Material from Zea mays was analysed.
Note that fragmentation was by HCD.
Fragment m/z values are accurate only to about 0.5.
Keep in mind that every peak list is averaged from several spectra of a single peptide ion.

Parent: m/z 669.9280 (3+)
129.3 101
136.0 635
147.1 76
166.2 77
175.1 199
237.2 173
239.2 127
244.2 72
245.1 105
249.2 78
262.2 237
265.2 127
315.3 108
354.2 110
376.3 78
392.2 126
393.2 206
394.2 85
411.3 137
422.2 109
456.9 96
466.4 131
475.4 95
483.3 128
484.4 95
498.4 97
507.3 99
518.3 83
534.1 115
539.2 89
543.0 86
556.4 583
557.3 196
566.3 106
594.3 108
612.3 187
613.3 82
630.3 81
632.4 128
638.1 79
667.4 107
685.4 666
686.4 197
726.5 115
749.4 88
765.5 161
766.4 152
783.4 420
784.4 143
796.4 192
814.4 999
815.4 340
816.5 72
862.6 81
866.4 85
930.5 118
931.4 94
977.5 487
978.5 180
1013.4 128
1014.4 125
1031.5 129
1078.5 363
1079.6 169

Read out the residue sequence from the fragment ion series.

With a charge of 3+, the precursor at m/z 669.9280 amounts to 2006.762 Da as a neutral molecule.

y ladder, read from the C-terminal end, beginning with water plus a proton (19.018):
y1 175.1: +156.1 = R
y2 262.2: +87.1 = S
y3 393.2: +131.0 = M
y4 556.4: +163.2 = Y
y5 685.4: +129.0 = E
y6 814.4: +129.0 = E
y7 977.5: +163.1 = Y
y8 1078.5: +101.0 = T
End of the y ladder to MH+: 929.3 = an open gap

Starting from a proton (1.007), the b series reads from the N-terminus:
b2 239.2: +238.2 = possibly H + T (order not shown)
b3 354.2: +115.0 = D
b4 483.3: +129.1 = E
b5 612.3: +129.0 = E
b6 726.5: +114.2 = N
b7 783.4: +56.9 = G
b8 930.5: +147.1 = a mass that would fit F, or M(+15.99)
b9 1031.5: +101.0 = T

These steps get as far as {238.2}DEENG{147.1}TYEEYMSR, leaving the gaps open.

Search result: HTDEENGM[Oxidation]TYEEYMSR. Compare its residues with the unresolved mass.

238.2: HT, 238.107 by calculation
147.1: M[Oxidation], 147.035 by calculation
The peptide's calculated mass is 2006.762 Da.

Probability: 0.99
Annotation: {"136.0": "imm. Y", "175.1": "y1+", "239.2": "b2+", "244.2": "y2-H2O+", "262.2": "y2+", "354.2": "b3+", "376.3": "y3-NH3+", "392.2": "b7++", "393.2": "y3+", "456.9": "b8-H2O++", "483.3": "b4+", "507.3": "b9-H2O++", "556.4": "y4+", "557.3": "y4+ isotope", "594.3": "b5-H2O+", "612.3": "b5+", "685.4": "y5+", "686.4": "y5+ isotope", "726.5": "b6+", "783.4": "b7+", "784.4": "b7+ isotope", "796.4": "y6-H2O+", "814.4": "y6+", "815.4": "y6+ isotope", "930.5": "b8+", "977.5": "y7+", "978.5": "y7+ isotope", "1013.4": "b9-H2O+", "1031.5": "b9+", "1078.5": "y8+", "1079.6": "y8+ isotope"}